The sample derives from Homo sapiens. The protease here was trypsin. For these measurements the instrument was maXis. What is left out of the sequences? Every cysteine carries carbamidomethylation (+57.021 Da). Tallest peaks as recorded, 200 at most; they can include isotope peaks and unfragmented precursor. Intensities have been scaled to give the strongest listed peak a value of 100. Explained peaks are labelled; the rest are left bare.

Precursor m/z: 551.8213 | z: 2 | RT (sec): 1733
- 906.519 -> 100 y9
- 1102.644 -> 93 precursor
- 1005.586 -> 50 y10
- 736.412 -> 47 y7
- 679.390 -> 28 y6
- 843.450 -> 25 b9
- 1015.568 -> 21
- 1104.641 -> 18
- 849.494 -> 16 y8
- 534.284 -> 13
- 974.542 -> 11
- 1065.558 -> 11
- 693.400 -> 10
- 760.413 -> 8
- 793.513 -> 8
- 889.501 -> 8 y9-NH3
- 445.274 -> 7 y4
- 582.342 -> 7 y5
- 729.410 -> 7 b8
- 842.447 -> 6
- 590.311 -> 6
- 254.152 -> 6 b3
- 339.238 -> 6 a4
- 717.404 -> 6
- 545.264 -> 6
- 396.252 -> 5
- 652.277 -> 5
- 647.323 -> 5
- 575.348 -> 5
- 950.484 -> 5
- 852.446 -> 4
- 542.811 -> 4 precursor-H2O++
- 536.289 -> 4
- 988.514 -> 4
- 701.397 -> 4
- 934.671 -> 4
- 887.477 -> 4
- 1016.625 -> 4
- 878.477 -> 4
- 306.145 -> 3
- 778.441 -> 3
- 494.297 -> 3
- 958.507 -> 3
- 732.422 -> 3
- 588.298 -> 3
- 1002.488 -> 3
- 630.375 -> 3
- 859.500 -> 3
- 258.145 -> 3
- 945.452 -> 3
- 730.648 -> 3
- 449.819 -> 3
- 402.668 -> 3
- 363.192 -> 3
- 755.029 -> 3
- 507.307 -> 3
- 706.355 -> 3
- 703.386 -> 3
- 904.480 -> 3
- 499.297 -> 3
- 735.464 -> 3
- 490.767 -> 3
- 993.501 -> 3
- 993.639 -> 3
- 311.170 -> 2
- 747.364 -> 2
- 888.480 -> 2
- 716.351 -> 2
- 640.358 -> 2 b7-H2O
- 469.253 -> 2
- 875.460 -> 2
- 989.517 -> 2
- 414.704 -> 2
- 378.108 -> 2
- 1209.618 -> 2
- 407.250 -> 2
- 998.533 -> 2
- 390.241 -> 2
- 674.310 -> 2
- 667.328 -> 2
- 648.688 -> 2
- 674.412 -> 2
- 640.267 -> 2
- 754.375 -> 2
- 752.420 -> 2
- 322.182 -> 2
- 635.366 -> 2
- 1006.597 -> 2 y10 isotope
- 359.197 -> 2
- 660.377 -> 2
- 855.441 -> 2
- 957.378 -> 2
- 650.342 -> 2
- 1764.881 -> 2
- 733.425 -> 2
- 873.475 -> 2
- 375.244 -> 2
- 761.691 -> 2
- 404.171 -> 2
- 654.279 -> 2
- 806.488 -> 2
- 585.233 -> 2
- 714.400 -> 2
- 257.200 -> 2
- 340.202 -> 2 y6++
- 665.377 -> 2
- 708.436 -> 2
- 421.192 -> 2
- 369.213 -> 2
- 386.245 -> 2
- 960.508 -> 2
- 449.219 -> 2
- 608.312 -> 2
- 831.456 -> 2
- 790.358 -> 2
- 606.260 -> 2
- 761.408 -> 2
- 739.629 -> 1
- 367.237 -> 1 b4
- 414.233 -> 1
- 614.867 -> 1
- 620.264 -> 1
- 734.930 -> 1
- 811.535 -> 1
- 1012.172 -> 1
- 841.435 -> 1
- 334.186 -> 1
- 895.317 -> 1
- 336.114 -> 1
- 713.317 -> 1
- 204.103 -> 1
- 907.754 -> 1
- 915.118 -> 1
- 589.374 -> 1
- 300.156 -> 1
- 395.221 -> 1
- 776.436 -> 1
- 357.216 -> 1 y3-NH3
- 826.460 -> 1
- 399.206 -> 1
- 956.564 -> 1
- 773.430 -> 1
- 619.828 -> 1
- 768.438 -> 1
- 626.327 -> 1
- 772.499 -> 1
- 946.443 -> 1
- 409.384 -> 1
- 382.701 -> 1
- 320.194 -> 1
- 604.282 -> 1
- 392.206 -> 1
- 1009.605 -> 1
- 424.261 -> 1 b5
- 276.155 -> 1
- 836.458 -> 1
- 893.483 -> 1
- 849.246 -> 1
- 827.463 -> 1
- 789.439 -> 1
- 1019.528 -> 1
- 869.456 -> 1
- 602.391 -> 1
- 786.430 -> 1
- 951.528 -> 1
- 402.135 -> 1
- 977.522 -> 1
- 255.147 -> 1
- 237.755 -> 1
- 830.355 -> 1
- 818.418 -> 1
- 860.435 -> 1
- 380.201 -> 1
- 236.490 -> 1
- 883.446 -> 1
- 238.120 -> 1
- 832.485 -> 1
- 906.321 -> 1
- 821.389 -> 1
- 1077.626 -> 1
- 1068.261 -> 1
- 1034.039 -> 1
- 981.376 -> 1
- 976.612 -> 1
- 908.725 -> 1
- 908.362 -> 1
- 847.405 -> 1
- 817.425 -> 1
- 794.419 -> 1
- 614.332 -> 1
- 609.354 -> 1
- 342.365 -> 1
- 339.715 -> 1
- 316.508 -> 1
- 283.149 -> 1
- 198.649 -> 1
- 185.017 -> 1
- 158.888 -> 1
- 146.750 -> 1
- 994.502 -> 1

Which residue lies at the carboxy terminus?
K, that is, lysine.

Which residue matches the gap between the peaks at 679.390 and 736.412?
Gap 57.022: glycine (G), residue mass 57.021.

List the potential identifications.
PVGIGPHANLK (0.99)

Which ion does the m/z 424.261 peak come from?
The signal at m/z 424.261 corresponds to b5, namely the first 5 residues (PVGIG), charge 1+.

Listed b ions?
b3, b4, b5, b8 and b9.

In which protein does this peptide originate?
von Willebrand factor (VWF, P04275), residues 1413 to 1423.

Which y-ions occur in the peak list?
y4, y5, y6, y7, y8, y9 and y10.